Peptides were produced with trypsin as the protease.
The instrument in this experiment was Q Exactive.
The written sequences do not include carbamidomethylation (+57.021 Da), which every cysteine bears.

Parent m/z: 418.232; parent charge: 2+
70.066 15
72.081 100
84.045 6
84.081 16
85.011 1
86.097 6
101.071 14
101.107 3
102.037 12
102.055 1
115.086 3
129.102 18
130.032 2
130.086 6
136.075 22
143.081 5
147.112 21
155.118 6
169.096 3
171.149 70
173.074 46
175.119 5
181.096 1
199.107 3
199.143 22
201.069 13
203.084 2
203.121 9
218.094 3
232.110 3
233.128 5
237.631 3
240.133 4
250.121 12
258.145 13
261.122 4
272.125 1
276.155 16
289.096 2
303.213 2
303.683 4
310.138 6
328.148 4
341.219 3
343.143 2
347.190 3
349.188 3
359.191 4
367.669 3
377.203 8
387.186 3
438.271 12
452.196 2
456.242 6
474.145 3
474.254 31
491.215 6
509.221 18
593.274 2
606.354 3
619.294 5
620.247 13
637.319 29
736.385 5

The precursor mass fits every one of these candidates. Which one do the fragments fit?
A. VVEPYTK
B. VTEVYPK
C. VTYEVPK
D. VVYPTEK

Answer: D, VVYPTEK. In terms of matched b and y ions, the counts are 4 for A, 2 for B, 2 for C and 8 for D.

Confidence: almost certain
Peak identities: 70.066 imm P, 72.081 imm V, 84.045 imm E-H2O, 84.081 imm K-NH3, 101.107 imm K, 102.055 imm E, 129.102 y1-H2O, 130.086 y1-NH3, 136.075 imm Y, 147.112 y1, 171.149 a2, 181.096 internal-PT-H2O, 199.107 internal-PT, 199.143 b2, 233.128 internal-YP-CO, 237.631 y4^2, 258.145 y2-H2O, 261.122 internal-YP, 276.155 y2, 310.138 internal-PTE-H2O, 328.148 internal-PTE, 359.191 y3-H2O, 377.203 y3, 456.242 y4-H2O, 474.254 y4, 491.215 internal-YPTE, 637.319 y5, 736.385 y6